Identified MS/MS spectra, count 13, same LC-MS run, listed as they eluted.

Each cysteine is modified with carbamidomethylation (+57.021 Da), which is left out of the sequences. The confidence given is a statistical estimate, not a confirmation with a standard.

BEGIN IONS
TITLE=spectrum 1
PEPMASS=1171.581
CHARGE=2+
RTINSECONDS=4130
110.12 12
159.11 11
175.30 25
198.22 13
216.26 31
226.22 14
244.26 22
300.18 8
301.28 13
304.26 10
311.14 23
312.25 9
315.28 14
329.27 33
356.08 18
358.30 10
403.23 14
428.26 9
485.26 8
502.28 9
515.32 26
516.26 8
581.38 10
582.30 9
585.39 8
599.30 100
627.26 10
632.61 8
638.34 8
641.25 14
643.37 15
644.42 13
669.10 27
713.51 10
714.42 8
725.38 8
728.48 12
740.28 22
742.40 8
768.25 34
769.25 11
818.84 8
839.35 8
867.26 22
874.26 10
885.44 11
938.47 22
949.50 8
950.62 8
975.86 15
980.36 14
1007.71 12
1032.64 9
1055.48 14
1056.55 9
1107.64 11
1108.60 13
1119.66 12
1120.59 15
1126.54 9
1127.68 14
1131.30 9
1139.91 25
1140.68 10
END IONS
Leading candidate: NTLWQVGTDHAGIATQM(ox)VVER [0.99]
Peak identities:
* 175.30 = y1
* 304.26 = y2
* 403.23 = y3
* 502.28 = y4
* 949.50 = y8
* 1119.66 = y10
* 1007.71 = y18(2+)
* 216.26 = b2
* 329.27 = b3
* 515.32 = b4
* 643.37 = b5
* 742.40 = b6
* 198.22 = b2-H2O
* 311.14 = b3-H2O
* 725.38 = b6-NH3
* 301.28 = a3
* 110.12 = imm H
* 159.11 = imm W
* 516.26 = b4 13C

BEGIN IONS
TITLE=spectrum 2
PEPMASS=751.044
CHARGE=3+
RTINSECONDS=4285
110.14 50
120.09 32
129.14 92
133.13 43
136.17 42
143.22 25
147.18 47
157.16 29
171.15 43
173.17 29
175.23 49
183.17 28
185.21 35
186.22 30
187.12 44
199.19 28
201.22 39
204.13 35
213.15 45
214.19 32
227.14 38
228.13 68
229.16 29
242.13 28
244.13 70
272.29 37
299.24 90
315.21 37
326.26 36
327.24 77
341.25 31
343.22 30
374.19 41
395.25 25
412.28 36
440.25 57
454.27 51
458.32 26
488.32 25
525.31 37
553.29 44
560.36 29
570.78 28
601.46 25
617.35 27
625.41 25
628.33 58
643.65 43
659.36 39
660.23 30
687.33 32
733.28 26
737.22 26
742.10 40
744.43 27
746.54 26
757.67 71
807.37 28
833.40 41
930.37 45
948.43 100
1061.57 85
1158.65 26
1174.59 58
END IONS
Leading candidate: KVSISTTM(ox)GAGVAVDQAGLSASAN [0.90]
Peak identities:
* 133.13 = y1
* 204.13 = y2
* 228.13 = b2
* 315.21 = b3
* 525.31 = b11(2+)
* 601.46 = b13-H2O(2+) or y7-H2O

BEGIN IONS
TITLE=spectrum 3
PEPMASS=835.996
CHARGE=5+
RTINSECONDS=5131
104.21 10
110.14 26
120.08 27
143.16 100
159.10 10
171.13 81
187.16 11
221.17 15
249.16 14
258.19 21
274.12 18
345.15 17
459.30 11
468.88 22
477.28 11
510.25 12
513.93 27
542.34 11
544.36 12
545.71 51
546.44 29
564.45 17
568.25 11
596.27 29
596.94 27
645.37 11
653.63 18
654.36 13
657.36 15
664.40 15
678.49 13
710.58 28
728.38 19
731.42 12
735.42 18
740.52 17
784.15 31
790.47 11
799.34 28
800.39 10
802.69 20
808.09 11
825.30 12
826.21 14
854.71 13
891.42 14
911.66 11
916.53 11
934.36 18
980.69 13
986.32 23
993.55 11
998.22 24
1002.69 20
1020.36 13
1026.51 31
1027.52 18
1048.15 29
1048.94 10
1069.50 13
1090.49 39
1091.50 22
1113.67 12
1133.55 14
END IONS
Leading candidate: VASGEAGGITQHIGAYHVETDNGMITFLDTPGHAAFTSM(ox)R [0.90]
Peak identities:
* 510.25 = y4
* 657.36 = y5
* 728.38 = y6
* 799.34 = y7
* 468.88 = y8(2+)
* 993.55 = y9
* 1090.49 = y10
* 545.71 = y10(2+)
* 596.27 = y11(2+)
* 710.58 = y13(2+)
* 784.15 = y14(2+)
* 1069.50 = y29(3+)
* 171.13 = b2
* 258.19 = b3
* 143.16 = a2
* 104.21 = imm M
* 110.14 = imm H
* 120.08 = imm F
* 800.39 = y7 13C

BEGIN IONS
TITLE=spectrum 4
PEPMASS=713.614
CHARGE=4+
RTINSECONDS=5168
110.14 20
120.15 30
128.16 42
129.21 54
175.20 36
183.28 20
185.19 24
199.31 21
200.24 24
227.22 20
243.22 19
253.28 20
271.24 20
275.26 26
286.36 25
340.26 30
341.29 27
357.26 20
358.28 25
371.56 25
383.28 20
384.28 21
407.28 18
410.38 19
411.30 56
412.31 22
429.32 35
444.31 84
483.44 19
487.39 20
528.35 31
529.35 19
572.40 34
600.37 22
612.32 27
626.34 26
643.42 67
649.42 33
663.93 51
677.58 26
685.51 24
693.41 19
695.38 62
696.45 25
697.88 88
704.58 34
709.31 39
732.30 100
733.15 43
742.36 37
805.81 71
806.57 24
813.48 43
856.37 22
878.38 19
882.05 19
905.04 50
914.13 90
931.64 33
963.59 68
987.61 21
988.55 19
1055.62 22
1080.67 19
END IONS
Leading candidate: GSM(ox)DAHEVNALREEVTAVLAVAKPGDR [0.90]
Peak identities:
* 175.20 = y1
* 444.31 = y4
* 572.40 = y5
* 643.42 = y6
* 742.36 = y7
* 813.48 = y8
* 856.37 = y16(2+)
* 878.38 = b16(2+)
* 914.13 = b17(2+)
* 963.59 = b18(2+)
* 1055.62 = b20(2+)
* 626.34 = y6-NH3
* 407.28 = b4 or y8(2+)
* 709.31 = precursor-H2O(4+)
* 110.14 = imm H

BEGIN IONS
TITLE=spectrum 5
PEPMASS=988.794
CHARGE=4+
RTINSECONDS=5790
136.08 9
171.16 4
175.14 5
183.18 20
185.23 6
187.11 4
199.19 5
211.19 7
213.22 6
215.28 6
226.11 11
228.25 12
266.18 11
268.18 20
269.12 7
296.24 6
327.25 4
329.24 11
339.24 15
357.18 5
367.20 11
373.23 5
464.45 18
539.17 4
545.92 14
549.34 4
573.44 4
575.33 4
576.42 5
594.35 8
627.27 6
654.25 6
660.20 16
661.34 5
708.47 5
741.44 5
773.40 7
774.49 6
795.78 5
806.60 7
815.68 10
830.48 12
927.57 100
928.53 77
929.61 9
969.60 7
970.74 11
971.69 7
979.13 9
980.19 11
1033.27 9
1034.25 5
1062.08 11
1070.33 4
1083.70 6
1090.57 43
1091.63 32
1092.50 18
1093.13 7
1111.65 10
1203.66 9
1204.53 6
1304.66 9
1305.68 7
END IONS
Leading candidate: LNTPPAPYGSGELIVHPITPQPIGVVTIYPGISAEVVR [0.90]
Peak identities:
* 175.14 = y1
* 373.23 = y3
* 187.11 = y3(2+)
* 573.44 = y5
* 773.40 = y7
* 830.48 = y8
* 927.57 = y9
* 464.45 = y9(2+)
* 1090.57 = y10
* 545.92 = y10(2+)
* 1203.66 = y11
* 1304.66 = y12
* 228.25 = b2
* 329.24 = b3
* 594.35 = b6
* 211.19 = b2-NH3
* 576.42 = b6-H2O
* 970.74 = b19-H2O(2+)
* 136.08 = imm Y
* 1091.63 = y10 13C
* 1204.53 = y11 13C
* 1305.68 = y12 13C

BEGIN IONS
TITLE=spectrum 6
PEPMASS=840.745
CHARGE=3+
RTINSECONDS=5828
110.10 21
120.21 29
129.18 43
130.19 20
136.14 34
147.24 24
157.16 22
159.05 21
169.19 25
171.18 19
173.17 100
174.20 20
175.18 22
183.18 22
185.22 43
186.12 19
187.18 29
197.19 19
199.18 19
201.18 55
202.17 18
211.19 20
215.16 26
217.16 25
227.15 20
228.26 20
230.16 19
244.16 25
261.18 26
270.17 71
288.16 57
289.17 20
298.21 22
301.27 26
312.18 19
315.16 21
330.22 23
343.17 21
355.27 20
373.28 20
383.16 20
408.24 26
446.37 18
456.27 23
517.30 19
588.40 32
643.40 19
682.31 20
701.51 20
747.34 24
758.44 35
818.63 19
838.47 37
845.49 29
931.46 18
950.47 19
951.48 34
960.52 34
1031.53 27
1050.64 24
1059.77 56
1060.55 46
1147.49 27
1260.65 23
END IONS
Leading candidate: GDTSMEAIRDAINDADSGIAASIVK [0.99]
Peak identities:
* 147.24 = y1
* 446.37 = y4
* 517.30 = y5
* 588.40 = y6
* 701.51 = y7
* 758.44 = y8
* 845.49 = y9
* 960.52 = y10
* 1031.53 = y11
* 950.47 = y19(2+)
* 173.17 = b2
* 1147.49 = b11
* 838.47 = b16(2+)
* 129.18 = y1-H2O
* 343.17 = b4-H2O
* 1260.65 = y13 or b12

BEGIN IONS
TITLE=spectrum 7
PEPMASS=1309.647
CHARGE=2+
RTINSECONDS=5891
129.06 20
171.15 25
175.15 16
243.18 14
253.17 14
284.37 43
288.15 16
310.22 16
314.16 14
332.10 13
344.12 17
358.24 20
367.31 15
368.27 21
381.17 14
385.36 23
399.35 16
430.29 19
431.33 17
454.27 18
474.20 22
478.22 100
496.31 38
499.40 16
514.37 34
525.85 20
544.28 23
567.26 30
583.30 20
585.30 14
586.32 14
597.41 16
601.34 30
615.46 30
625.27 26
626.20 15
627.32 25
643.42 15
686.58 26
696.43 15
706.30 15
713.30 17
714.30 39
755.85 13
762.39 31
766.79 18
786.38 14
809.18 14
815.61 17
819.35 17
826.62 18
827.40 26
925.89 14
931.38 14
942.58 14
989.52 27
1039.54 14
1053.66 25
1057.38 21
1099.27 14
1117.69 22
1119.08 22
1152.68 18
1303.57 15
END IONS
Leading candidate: GLLTEAELDDIFSPQNLM(ox)HPAYK [0.99]
Peak identities:
* 310.22 = y2
* 381.17 = y3
* 478.22 = y4
* 615.46 = y5
* 762.39 = y6
* 989.52 = y8
* 171.15 = b2
* 284.37 = b3
* 385.36 = b4
* 514.37 = b5
* 585.30 = b6
* 714.30 = b7
* 827.40 = b8
* 942.58 = b9
* 1057.38 = b10
* 129.06 = y1-H2O
* 597.41 = y5-H2O
* 367.31 = b4-H2O
* 496.31 = b5-H2O
* 567.26 = b6-H2O
* 696.43 = b7-H2O
* 1039.54 = b10-H2O
* 1152.68 = b11-H2O
* 1117.69 = y9 or y19(2+)

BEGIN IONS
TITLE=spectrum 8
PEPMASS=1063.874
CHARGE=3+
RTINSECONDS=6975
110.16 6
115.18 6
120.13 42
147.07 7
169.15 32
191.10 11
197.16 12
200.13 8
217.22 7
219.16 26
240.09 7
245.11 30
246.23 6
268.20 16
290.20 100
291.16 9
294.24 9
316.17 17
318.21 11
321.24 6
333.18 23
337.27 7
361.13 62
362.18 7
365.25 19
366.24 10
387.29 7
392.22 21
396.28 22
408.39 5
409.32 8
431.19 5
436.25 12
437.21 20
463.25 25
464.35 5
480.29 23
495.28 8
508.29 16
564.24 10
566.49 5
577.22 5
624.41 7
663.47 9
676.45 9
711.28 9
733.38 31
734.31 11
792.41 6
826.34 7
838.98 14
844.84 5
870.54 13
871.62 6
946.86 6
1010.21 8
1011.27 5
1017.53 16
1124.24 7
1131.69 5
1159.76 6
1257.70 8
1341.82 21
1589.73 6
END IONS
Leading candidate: AAFAFPAPVAQVESDVGCLELFHGPTLAFK [0.99]
Peak identities:
* 147.07 = y1
* 294.24 = y2
* 365.25 = y3
* 676.45 = y6
* 733.38 = y7
* 870.54 = y8
* 1017.53 = y9
* 1589.73 = y14
* 844.84 = y15(2+)
* 1124.24 = y20(2+)
* 1159.76 = y21(2+)
* 838.98 = y23(3+)
* 1341.82 = y25(2+)
* 290.20 = b3
* 361.13 = b4
* 508.29 = b5
* 387.29 = b8(2+)
* 115.18 = a2
* 333.18 = a4
* 480.29 = a5
* 1257.70 = y23(2+) or b24(2+)
* 110.16 = imm H
* 120.13 = imm F
* 362.18 = b4 13C
* 734.31 = y7 13C
* 871.62 = y8 13C

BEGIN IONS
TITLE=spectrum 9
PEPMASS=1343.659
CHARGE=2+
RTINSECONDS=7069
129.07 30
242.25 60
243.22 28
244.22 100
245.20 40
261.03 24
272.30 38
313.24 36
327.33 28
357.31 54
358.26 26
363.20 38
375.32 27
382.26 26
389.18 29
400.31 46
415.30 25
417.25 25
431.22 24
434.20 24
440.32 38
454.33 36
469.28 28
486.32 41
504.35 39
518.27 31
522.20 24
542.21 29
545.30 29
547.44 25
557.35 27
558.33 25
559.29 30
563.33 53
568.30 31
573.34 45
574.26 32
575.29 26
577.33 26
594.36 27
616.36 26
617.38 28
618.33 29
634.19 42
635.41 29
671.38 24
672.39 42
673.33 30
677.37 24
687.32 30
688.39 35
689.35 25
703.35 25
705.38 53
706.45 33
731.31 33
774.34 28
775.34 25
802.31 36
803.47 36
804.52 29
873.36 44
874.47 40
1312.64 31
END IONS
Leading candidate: SALQYAASVAGLM(ox)ITTECMVTDLPK [0.85]
Peak identities:
* 357.31 = y3
* 573.34 = y5
* 672.39 = y6
* 803.47 = y7
* 272.30 = b3
* 400.31 = b4
* 563.33 = b5
* 705.38 = b7
* 129.07 = y1-H2O
* 382.26 = b4-H2O
* 545.30 = b5-H2O
* 616.36 = b6-H2O
* 617.38 = b6-NH3
* 687.32 = b7-H2O
* 688.39 = b7-NH3
* 774.34 = b8-H2O
* 677.37 = a7
* 244.22 = y2 or a3

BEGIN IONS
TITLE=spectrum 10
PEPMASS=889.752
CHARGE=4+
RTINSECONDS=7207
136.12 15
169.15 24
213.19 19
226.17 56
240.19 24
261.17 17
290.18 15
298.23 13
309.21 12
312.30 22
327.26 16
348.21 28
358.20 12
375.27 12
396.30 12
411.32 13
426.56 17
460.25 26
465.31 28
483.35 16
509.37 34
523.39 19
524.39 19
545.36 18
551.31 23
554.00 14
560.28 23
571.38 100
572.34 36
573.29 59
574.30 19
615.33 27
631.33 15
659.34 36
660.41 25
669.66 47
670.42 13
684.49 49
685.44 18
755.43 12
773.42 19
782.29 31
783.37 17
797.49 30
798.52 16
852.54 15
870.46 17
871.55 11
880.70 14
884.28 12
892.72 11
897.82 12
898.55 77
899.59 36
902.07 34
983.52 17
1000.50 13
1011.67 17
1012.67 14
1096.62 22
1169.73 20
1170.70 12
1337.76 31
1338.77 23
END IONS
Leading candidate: AAM(ox)LGLPLSLLPYSPDVPAAPQPAGTLTLLPVSLR [0.99]
Peak identities:
* 375.27 = y3
* 571.38 = y5
* 684.49 = y6
* 797.49 = y7
* 898.55 = y8
* 1011.67 = y9
* 1169.73 = y11
* 1337.76 = y13
* 669.66 = y13(2+)
* 782.29 = y15(2+)
* 290.18 = b3
* 460.25 = b5
* 573.29 = b6
* 870.46 = b9
* 983.52 = b10
* 1096.62 = b11
* 358.20 = y3-NH3
* 755.43 = a8
* 136.12 = imm Y
* 572.34 = y5 13C
* 574.30 = b6 13C
* 685.44 = y6 13C
* 798.52 = y7 13C
* 871.55 = b9 13C
* 899.59 = y8 13C
* 1170.70 = y11 13C

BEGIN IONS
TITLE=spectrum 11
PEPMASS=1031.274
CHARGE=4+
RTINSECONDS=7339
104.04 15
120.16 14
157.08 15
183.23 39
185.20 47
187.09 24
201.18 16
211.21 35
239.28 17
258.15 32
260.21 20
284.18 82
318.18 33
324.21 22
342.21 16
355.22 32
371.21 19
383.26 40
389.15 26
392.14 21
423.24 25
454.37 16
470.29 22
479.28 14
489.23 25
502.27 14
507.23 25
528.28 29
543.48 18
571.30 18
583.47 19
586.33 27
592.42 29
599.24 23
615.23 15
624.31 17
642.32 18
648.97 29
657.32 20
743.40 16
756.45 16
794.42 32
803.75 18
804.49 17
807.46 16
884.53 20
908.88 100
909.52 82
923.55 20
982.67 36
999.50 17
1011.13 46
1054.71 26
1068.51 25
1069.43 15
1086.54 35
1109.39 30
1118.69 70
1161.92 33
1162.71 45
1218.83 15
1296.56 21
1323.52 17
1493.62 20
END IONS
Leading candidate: LAVVSTANQDSPLM(ox)GEAISGASGFPIVGLDVWEHAYYLK [0.90]
Peak identities:
* 260.21 = y2
* 423.24 = y3
* 586.33 = y4
* 657.32 = y5
* 794.42 = y6
* 923.55 = y7
* 1109.39 = y8
* 1323.52 = y10
* 1493.62 = y12
* 185.20 = b2
* 284.18 = b3
* 383.26 = b4
* 470.29 = b5
* 571.30 = b6
* 642.32 = b7
* 756.45 = b8
* 884.53 = b9
* 999.50 = b10
* 1086.54 = b11
* 592.42 = b12(2+)
* 1296.56 = b13
* 648.97 = b13(2+)
* 624.31 = b7-H2O
* 1068.51 = b11-H2O
* 157.08 = a2
* 355.22 = a4
* 120.16 = imm F
* 1069.43 = b11-H2O 13C

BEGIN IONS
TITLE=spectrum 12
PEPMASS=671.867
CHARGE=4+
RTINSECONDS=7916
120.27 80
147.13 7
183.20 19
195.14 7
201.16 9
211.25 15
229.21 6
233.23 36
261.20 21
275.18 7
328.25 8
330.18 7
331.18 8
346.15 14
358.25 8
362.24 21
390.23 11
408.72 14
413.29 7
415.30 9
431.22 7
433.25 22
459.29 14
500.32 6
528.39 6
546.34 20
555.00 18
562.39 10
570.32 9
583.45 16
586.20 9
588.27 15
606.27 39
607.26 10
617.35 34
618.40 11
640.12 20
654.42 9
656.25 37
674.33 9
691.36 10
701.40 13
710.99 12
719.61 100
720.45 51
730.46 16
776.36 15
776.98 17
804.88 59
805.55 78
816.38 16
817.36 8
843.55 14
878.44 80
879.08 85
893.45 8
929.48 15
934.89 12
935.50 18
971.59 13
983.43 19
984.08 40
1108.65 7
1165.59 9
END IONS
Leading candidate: FLETDIPLFGICLGHQLLALASGAK [0.99]
Peak identities:
* 147.13 = y1
* 275.18 = y3
* 362.24 = y4
* 433.25 = y5
* 546.34 = y6
* 617.35 = y7
* 730.46 = y8
* 843.55 = y9
* 971.59 = y10
* 1108.65 = y11
* 555.00 = y11(2+)
* 1165.59 = y12
* 583.45 = y12(2+)
* 640.12 = y13(2+)
* 776.36 = y15(2+)
* 804.88 = y16(2+)
* 878.44 = y17(2+)
* 586.20 = y17(3+)
* 935.50 = y18(2+)
* 983.43 = y19(2+)
* 656.25 = y19(3+)
* 261.20 = b2
* 390.23 = b3
* 606.27 = b5
* 816.38 = b7
* 929.48 = b8
* 201.16 = y2-NH3
* 415.30 = y5-H2O
* 528.39 = y6-H2O
* 413.29 = y9-H2O(2+)
* 710.99 = y14-H2O(2+)
* 588.27 = b5-H2O
* 701.40 = b6-H2O
* 233.23 = a2
* 691.36 = a6
* 120.27 = imm F
* 607.26 = b5 13C
* 618.40 = y7 13C
* 817.36 = b7 13C

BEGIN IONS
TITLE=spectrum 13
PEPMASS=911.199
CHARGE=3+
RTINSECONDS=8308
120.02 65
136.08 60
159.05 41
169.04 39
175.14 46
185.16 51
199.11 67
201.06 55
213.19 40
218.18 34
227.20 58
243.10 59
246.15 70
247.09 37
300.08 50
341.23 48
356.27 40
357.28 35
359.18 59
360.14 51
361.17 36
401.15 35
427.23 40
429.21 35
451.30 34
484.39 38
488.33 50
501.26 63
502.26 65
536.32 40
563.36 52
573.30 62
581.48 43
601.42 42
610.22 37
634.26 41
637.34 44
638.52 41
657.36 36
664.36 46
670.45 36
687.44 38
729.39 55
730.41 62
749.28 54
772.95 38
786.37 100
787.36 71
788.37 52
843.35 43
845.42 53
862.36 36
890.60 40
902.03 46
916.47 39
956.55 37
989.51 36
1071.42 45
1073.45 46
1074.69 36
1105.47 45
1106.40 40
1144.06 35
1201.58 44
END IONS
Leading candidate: LLNSHVLIVGLGGLGSPAALYLAGAGIGK [0.90]
Peak identities:
* 502.26 = y6
* 573.30 = y7
* 1201.58 = y13
* 730.41 = y16(2+)
* 843.35 = y19(2+)
* 227.20 = b2
* 341.23 = b3
* 664.36 = b6
* 890.60 = b8
* 989.51 = b9
* 1144.06 = b24(2+)
* 427.23 = y5-H2O
* 199.11 = a2
* 136.08 = imm Y

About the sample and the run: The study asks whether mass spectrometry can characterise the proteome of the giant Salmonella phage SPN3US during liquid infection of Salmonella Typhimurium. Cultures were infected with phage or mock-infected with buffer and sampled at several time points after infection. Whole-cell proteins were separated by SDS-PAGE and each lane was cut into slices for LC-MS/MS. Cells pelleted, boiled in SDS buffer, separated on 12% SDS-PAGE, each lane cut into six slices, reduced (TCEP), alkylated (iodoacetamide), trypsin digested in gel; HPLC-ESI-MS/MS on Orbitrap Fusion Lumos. The proteins were cleaved with trypsin. Run on Orbitrap Fusion Lumos. Fragment masses are of low resolution, good to about 0.5 m/z.